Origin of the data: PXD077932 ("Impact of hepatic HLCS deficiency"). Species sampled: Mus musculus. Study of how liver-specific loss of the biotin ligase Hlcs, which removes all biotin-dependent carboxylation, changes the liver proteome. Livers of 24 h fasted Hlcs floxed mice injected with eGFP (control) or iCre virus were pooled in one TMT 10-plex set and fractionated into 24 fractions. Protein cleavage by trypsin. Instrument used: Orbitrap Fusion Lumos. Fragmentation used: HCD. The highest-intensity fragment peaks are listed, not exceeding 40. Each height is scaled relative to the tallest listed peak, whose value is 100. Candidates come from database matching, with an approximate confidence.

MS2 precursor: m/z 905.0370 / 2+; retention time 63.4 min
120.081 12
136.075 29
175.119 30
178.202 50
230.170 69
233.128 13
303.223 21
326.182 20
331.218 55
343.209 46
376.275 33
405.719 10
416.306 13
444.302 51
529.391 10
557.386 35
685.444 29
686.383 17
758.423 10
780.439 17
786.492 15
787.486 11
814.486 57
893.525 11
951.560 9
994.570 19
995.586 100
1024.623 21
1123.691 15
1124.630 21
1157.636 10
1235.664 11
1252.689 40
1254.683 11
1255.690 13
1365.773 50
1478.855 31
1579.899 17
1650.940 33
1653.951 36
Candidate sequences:
#1 (tmt)-TIIQEPLVLTEPAR (0.99)
Modified residues: a TMT 6/10/11-plex tag on the N-terminus | Formula: C79[13C]4H142N19[15N]O24 | Matched intensity: 70% | Cleavages seen: 9 of 13 | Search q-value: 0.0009 | Protein match: Dimethylglycine dehydrogenase, mitochondrial (Dmgdh, Q9DBT9) | Specificity: one end was not made by the enzyme
Peak labels:
120.081 12 unknown
136.075 29 unknown
175.119 30 y(1)+
178.202 50 unknown
230.170 69 intact tag
233.128 13 unknown
303.223 21 a(1)+
326.182 20 y(3)-NH3+
331.218 55 b(1)+
343.209 46 y(3)+
376.275 33 unknown
405.719 10 unknown
416.306 13 a(2)+
444.302 51 b(2)+
529.391 10 a(3)+
557.386 35 b(3)+
685.444 29 b(4)+
686.383 17 y(6)+
758.423 10 unknown
780.439 17 unknown
786.492 15 a(5)+
787.486 11 unknown
814.486 57 b(5)+
893.525 11 b(6)-H2O+
951.560 9 unknown
994.570 19 unknown
995.586 100 y(9)+
1024.623 21 b(7)+
1123.691 15 b(8)+
1124.630 21 y(10)+
1157.636 10 unknown
1235.664 11 y(11)-NH3+
1252.689 40 y(11)+
1254.683 11 unknown
1255.690 13 unknown
1365.773 50 y(12)+
1478.855 31 y(13)+
1579.899 17 unknown
1650.940 33 unknown
1653.951 36 unknown